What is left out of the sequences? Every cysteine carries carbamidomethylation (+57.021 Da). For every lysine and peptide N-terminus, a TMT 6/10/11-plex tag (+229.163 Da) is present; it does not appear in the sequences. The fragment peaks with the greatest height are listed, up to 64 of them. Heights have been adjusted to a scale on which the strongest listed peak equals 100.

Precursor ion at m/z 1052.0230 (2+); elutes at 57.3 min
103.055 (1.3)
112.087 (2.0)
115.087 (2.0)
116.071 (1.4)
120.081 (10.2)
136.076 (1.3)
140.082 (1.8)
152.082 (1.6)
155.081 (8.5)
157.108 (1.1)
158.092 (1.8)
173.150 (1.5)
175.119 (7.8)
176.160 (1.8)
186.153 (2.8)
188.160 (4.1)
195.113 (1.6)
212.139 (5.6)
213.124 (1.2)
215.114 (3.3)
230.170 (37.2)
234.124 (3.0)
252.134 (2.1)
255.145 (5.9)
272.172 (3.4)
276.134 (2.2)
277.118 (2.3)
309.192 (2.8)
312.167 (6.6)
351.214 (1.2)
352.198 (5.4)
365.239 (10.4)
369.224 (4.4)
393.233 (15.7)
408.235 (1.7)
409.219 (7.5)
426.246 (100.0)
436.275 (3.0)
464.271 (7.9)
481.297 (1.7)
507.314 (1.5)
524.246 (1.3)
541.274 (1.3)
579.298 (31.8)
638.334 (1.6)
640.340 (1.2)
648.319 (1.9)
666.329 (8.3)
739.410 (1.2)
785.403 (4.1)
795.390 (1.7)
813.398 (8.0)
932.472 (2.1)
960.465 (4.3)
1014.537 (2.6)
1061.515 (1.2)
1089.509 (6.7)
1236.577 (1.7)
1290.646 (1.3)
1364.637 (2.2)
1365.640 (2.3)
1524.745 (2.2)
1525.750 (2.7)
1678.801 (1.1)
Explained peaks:
y(1) +R 175.119
y(2) +P 272.172
y(3) +P 369.224
y(4) +G 426.246
y(5) +D 541.274
y(6) +V 640.340
y(7) +V 739.410
y(9) +FQ 1014.537
y(11) +FE 1290.646
y(13) +SF 1524.745
b(1) +Y 393.233
b(2) +A 464.271
b(3) +D 579.298
b(4) +S 666.329
b(5) +F 813.398
b(6) +F 960.465
b(7) +E 1089.509
b(8) +F 1236.577
b(9) +Q 1364.637
y(1)-H2O 157.108
y(1)-NH3 158.092
y(2)-NH3 255.145
y(3)-H2O 351.214
y(3)-NH3 352.198
y(4)-H2O 408.235
y(4)-NH3 409.219
y(5)-NH3 524.246
b(4)-H2O 648.319
b(5)-H2O 795.390
a(1) 365.239
a(2) 436.275
a(4) 638.334
a(5) 785.403
a(6) 932.472
a(7) 1061.515
int GP 155.081
int PP 195.113
int GPP 252.134
int FQ 276.134
int FE 277.118
imm. R-NH3 112.087
imm. F 120.081
imm. Y 136.076
intact tag 230.170
b(9) 13C 1365.640
y(13) 13C 1525.750
Proposed sequence: YADSFFEFQVVDGPPR
Est. probability: 99%
Mods: only the fixed ones; Chemical formula: C96[13C]4H140N21[15N]O28; Mass error: +0.1 ppm; Matched intensity: 88%; Backbone bonds with an ion: 15 of 15; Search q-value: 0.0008; Precursor neutral mass: 2102.031 Da

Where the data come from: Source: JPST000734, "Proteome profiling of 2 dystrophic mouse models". The sample was prepared from Mus musculus. The sample: strain: C57BL/6 background; material: tibialis anterior muscle; health: mixed: healthy and Duchenne muscular dystrophy models; time: 80 weeks of age; multiplexed genotypes: wild type, mdx, mdx52 (3 mice each); fraction: IEF fraction 15. Proteolysis: trypsin. Instrument = Q Exactive; fragmentation = HCD.